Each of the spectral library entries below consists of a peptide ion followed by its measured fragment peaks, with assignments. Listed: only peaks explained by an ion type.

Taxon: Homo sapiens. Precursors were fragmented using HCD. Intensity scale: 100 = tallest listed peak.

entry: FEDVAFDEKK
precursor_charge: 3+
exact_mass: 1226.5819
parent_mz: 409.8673
x: [120.081,129.102,187.107,737.382,392.145,249.123,666.345,519.277,245.076,275.207,240.134,147.113,277.118,215.102,404.250,130.086,386.239,227.066,326.134,334.139,463.216,534.255,263.102,258.145,191.118,217.082,286.139,344.145,333.676,193.623,219.112,355.160,373.172,257.197,836.450,369.194,532.254,491.212,501.266,143.118,720.348,235.107,562.251,171.113,433.209,719.368,951.479,374.134,502.251]
abundance: [100,47,37,27,25,24,20,18,18,16,15,15,11,11,10,9,9,8,8,7,6,6,6,6,5,5,5,5,4,3,3,3,3,3,3,3,3,3,3,2,2,2,2,2,2,2,2,1,1]
ann: ["Imm-F","y1-H2O","internal DV-CO","y6","b3","a2","y5","y4","internal ED","y2","internal EK-H2O","y1","b2","internal DV","y3","y1-NH3","y3-H2O","internal ED-H2O","internal EDV-H2O","internal AFD","a4","a5","internal FD","internal EK","internal AF-CO","internal ED-CO","internal DVA","internal EDV","y5^2","y3-H2O^2","internal AF","internal DEK-H2O","internal DEK","y2-H2O","y7","y6^2","y9-NH3^2","b4","y4-H2O","internal VA-CO","y6-NH3","internal FD-CO","b5","internal VA","internal DVAF","y6-H2O","y8","b3-H2O","y4-NH3"]
Probability: 0.99